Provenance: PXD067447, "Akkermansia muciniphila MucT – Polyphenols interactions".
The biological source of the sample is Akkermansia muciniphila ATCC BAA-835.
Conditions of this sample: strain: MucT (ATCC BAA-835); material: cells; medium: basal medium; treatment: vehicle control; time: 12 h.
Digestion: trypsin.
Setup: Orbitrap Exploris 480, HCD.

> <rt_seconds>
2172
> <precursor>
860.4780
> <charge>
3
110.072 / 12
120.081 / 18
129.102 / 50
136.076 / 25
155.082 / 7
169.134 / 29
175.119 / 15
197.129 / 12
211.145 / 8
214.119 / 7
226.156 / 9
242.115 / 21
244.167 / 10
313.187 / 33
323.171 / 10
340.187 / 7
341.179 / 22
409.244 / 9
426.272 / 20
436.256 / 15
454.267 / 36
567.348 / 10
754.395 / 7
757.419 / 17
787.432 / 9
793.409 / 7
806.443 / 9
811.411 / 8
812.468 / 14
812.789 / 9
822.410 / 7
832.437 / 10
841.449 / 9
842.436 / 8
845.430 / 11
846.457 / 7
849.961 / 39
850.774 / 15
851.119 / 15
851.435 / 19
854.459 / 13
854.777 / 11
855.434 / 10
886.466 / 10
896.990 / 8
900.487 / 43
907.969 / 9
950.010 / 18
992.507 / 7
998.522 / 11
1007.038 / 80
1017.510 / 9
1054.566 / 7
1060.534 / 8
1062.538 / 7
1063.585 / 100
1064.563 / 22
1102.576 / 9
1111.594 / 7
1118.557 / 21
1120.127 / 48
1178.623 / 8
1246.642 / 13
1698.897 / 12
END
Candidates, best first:
  SGPVLINVTPELLKTMEPKNSSPK, probability 99%
PTMs: none
Backbone bonds with an ion: 13 of 23
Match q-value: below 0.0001
Source protein: Uncharacterized protein (Amuc_0520, B2UNY8)
Taxon: Akkermansia muciniphila
Neutral mass: 2578.412 Da
Stretches of unproven order: S1-P3, P10-L13, P18-S22, P23-K24
Ions assigned: [(244.167, "y2"), (757.419, "y7"), (886.466, "y8"), (1017.510, "y9"), (1118.557, "y10"), (1246.642, "y11"), (1698.897, "y15"), (849.961, "y15++"), (900.487, "y16++"), (950.010, "y17++"), (1007.038, "y18++"), (1063.585, "y19++"), (1120.127, "y20++"), (242.115, "b3"), (341.179, "b4"), (454.267, "b5"), (567.348, "b6"), (129.102, "y1-H2O"), (226.156, "y2-H2O"), (313.187, "y3-H2O"), (841.449, "y15-NH3++"), (998.522, "y18-NH3++"), (1054.566, "y19-H2O++"), (1111.594, "y20-NH3++"), (323.171, "b4-H2O"), (436.256, "b5-H2O"), (214.119, "a3"), (426.272, "a5"), (854.459, "precursor-H2O+++"), (155.082, "int(GP)"), (169.134, "int(PV-CO)"), (197.129, "int(PV)"), (340.187, "int(PEL)")]